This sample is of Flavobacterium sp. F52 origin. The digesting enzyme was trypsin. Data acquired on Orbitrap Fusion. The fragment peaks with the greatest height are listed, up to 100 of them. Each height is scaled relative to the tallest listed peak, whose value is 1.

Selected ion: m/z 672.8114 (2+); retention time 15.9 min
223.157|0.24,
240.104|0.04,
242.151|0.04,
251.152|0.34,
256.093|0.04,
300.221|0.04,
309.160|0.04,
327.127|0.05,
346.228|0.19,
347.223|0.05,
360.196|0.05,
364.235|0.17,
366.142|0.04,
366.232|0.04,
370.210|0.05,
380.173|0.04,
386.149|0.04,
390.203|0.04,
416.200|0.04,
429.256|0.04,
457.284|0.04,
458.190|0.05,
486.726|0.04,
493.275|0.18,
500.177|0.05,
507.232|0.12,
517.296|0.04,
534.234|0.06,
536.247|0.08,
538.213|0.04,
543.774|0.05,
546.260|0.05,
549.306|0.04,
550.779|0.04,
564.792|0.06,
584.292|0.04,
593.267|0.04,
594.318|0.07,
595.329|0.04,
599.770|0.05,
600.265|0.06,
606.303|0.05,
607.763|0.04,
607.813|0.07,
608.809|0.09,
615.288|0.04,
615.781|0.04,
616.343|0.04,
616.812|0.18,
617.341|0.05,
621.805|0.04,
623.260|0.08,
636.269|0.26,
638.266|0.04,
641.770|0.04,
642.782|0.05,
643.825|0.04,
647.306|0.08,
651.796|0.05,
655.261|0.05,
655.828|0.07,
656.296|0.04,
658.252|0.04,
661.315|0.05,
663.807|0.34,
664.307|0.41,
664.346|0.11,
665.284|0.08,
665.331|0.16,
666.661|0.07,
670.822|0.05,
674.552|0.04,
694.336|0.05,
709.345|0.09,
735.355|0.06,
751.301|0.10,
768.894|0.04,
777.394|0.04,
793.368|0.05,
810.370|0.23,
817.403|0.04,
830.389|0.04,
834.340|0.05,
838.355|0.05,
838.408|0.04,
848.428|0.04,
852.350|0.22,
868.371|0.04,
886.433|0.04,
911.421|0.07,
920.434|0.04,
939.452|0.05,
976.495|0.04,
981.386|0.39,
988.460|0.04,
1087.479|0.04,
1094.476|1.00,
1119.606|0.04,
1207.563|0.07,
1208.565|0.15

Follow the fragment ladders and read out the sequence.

The precursor at m/z 672.8114 with charge 2+ has a neutral mass of 1343.608 Da.

y ions in order from the C-terminus, measured from water plus a proton (19.018):
y? 507.232: +488.214 = residues left unassigned
y? 636.269: +129.037 = E
y? 751.301: +115.032 = D
y? 852.350: +101.049 = T
y? 981.386: +129.036 = E
y? 1094.476: +113.090 = L/I
y? 1207.563: +113.087 = L/I
Beyond the last y ion, up to the whole peptide (MH+): 137.05 = H

b series from the N-terminal end, starting value H+ (1.007):
b2 251.152: +250.145 = a gap that could be H + L/I
b3 364.235: +113.083 = L/I
b4 493.275: +129.040 = E
b5 594.318: +101.043 = T
b6 709.345: +115.027 = D
b7 838.408: +129.063 = E
Gap from the last b ion to MH+ - H2O: 488.20 = residues left unassigned

The steps fix HLLETDE<gap 488.214>, where a mass stands for residues that they leave open. Leu and Ile weigh the same, so both are written L.

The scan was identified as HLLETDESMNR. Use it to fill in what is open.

Gap 488.214 -> SMNR (488.217)
Whole peptide: calculated 1343.614 Da, measured 1343.608.

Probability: 99%
Peak assignments: {"a2": 223.16, "b2": 251.15, "b3-H2O": 346.23, "b3": 364.24, "b4": 493.28, "y4": 507.23, "b5": 594.32, "y5": 636.27, "precursor-H2O^2": 663.81, "precursor-NH3^2": 664.31, "b6": 709.35, "y6": 751.30, "y7-H2O": 834.34, "b7": 838.41, "y7": 852.35, "y8": 981.39, "y9": 1094.48, "y10": 1207.56}
Probable second peptide in the scan: LQQQIESGVSEK, charge 2, m/z 673.35; its peaks: b2 242.15, b3 370.21, y6 606.30, y8 848.43, y9 976.50